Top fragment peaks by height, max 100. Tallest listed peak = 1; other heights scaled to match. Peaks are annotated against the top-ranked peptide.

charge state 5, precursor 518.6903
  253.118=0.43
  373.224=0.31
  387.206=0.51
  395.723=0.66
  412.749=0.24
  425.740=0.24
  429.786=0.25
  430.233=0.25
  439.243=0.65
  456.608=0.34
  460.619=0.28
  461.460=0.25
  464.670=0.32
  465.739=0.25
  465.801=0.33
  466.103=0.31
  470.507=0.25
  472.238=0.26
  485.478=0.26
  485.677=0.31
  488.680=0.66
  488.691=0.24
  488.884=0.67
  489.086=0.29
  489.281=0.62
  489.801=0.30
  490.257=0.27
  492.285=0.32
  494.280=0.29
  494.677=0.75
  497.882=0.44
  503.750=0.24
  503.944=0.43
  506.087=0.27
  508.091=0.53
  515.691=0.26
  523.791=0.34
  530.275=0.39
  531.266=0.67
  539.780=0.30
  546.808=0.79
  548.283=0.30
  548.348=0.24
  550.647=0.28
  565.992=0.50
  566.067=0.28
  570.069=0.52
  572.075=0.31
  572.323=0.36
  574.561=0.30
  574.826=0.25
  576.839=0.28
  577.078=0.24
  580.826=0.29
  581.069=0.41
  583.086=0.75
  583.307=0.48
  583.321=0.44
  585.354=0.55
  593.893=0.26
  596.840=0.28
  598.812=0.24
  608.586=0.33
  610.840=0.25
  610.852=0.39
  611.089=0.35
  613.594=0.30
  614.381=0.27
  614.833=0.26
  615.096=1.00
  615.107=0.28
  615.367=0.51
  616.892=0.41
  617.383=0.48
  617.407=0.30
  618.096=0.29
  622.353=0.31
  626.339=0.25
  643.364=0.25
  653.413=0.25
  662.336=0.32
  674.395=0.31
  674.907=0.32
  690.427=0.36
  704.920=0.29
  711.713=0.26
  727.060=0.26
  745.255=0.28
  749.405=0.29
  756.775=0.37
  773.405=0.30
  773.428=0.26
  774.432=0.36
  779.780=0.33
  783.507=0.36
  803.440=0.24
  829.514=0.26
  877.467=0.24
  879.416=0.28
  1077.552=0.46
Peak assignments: y(2)+ (253.118), y(5)+ (583.307), y(7)++ (412.749), y(18)+++ (711.713), b(5)+ (643.364), b(6)++ (395.723), b(7)+ (877.467), b(7)++ (439.243), b(8)++ (503.750), b(9)+ (1077.552), b(20)+++ (779.780), y(12)-H2O++ (674.395), y(12)-NH3++ (674.907), b(5)-NH3+ (626.339), b(6)-NH3+ (773.405), b(6)-NH3++ (387.206), b(7)-H2O++ (430.233), b(9)-H2O++ (530.275)
First choice: KTRAWFSEAFGKVKEKLKTTFS
How sure: high
PTMs: none | Chemical formula: C121H189N31O32 | Backbone bonds with an ion: 9 of 21 | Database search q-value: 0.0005 | From protein: Apolipoprotein C-I (Apoc1, P34928) | Residues: 67-88 | Organism: Mus musculus | Neutral mass: 2588.415 Da | Order not shown by the fragments: K1-A4, F10-E15, K16-L17, K18-T20, F21-S22

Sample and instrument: In terms of species, the sample is from Mus musculus. Prep note: protease digestion skipped. The measurements were made on timsTOF HT.